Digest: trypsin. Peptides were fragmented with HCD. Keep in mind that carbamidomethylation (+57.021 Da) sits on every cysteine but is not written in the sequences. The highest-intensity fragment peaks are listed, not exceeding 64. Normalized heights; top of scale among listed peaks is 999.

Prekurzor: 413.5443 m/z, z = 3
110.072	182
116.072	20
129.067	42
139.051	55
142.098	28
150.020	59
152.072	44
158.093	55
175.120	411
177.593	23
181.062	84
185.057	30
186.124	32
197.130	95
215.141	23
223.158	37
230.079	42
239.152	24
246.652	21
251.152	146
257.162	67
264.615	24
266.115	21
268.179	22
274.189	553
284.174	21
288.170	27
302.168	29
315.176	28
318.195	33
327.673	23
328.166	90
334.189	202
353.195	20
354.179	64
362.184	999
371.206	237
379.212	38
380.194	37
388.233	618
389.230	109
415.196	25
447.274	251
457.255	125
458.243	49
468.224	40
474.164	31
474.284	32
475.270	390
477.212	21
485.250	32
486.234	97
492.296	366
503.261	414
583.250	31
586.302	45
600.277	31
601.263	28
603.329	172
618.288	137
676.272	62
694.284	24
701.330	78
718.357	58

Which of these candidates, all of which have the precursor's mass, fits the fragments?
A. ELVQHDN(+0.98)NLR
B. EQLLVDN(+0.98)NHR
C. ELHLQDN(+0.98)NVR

Candidate C: ELHLQDN(+0.98)NVR. Matched b and y ions per candidate: 1 for A, 1 for B and 6 for C.

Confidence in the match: 95%
Could also be: ELHLQDNN(+0.98)VR [5%]
Peaks accounted for (first sequence): 362.184 b3-18, 388.233 y3, 274.189 y2, 503.261 y4, 175.120 y1, 475.270 b4-18, 492.296 LHLQ internal, 371.206 y3-17, 110.072 immonium H, 603.329 b5-18, 251.152 LH internal, 618.288 y5, 486.234 y4-17, 257.162 y2-17, 718.357 b6-18, 158.093 y1-17, 230.079 N(+0.98)N internal, 379.212 HLQ internal, 223.158 LH-28 internal, 380.194 b3, 485.250 y4-18, 600.277 y5-18, 302.168 b5-18^2, 601.263 y5-17, 215.141 a2